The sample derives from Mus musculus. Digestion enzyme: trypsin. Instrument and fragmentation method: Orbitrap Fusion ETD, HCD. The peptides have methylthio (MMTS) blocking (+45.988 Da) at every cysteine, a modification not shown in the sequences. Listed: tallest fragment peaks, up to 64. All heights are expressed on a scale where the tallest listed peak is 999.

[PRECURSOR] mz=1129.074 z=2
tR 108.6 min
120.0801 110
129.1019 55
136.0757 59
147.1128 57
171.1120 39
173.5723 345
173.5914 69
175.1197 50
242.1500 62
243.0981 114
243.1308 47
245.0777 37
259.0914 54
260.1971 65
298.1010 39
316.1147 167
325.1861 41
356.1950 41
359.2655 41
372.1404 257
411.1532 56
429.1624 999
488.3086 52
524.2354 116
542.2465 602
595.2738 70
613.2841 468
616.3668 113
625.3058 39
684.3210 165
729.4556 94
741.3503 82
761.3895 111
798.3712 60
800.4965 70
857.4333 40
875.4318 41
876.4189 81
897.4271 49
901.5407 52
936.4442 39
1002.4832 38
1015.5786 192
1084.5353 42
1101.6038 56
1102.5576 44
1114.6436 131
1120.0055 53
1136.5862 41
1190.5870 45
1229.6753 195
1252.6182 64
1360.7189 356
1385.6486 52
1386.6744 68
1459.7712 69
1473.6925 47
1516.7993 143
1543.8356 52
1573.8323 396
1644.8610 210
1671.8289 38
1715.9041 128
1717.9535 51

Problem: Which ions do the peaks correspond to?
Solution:
  147.1128 y(1)+
  260.1971 y(2)+
  359.2655 y(3)+
  488.3086 y(4)+
  616.3668 y(5)+
  729.4556 y(6)+
  800.4965 y(7)+
  901.5407 y(8)+
  1015.5786 y(9)+
  1114.6436 y(10)+
  1229.6753 y(11)+
  1360.7189 y(12)+
  1459.7712 y(13)+
  1516.7993 y(14)+
  1573.8323 y(15)+
  1644.8610 y(16)+
  1715.9041 y(17)+
  243.0981 b(2)+
  372.1404 b(3)+
  429.1624 b(4)+
  542.2465 b(5)+
  613.2841 b(6)+
  684.3210 b(7)+
  798.3712 b(9)+
  897.4271 b(10)+
  129.1019 y(1)-H2O+
  411.1532 b(4)-H2O+
  524.2354 b(5)-H2O+
  595.2738 b(6)-H2O+
  171.1120 internal-GI
  242.1500 internal-LQ
  259.0914 internal-EE
  316.1147 internal-EEG

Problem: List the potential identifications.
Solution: (+42.01)-AEEGIAAGGVMDVNTALQEVLK, 99%

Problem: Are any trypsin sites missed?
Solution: No site was missed.